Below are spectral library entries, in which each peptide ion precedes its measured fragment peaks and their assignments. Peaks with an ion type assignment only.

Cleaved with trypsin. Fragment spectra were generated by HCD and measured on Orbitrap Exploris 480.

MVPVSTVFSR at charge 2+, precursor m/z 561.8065
104.053 6 imm M
169.134 47 int(VP-CO)
175.120 3 y1
197.130 27 int(VP)
203.122 47 a2
231.117 11 b2
284.161 5 int(PVS)
409.222 6 y3
437.746 7 y8-H2O++
446.750 51 y8++
508.291 4 y4
609.337 10 y5
678.356 2 y6-H2O
696.371 100 y6
795.440 25 y7
874.475 2 y8-H2O
875.474 3 y8-NH3
892.494 76 y8
Assignment confidence: confident, 99%

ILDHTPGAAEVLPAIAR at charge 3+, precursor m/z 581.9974
102.055 8 imm E
175.120 6 y1
264.170 18 y5++
430.278 8 y4
438.735 5 b9++
503.253 14 b10++
527.330 100 y5
580.308 12 b5
640.412 18 y6
739.483 11 y7
805.416 8 b8
868.533 4 y8
876.458 13 b9
1005.500 32 b10
1104.567 15 b11
Assignment confidence: confident, 99%

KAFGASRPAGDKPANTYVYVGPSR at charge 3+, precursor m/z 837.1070
101.108 17 a1
416.228 39 y4
515.298 23 y5
529.775 21 b11++
593.824 39 b12++
662.345 38 y12++
677.871 26 b14++
678.363 81 y6
718.400 15 b7
726.385 32 y13++
734.891 18 b15++
777.427 63 y7
785.413 23 b16++
794.408 15 y23+++
831.108 27 p-H2O+++
831.438 100 p-NH3+++
866.944 19 b17++
896.458 15 y17++
916.487 23 b18++
940.492 50 y8
1041.547 30 y9
1058.543 41 b11
1082.062 17 y21++
1155.593 97 y10
1186.642 46 b12
1191.108 58 y23++
1226.628 16 y11
1227.633 17 y11 M+1
1323.682 37 y12
Assignment confidence: confident, 99%

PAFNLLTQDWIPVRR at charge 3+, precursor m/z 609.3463
120.082 42 imm F
141.104 46 a2
159.094 19 imm W
169.099 62 b2
175.120 17 y1
413.757 39 y6++
527.344 25 y4
642.368 37 y10++
698.909 18 y11++
699.413 24 y11++ M+1
739.412 18 b7-H2O
755.928 36 y12++
756.432 43 y12++ M+1
829.471 88 y13++
829.973 100 y13++ M+1
864.991 87 y14++
Assignment confidence: confident, 99%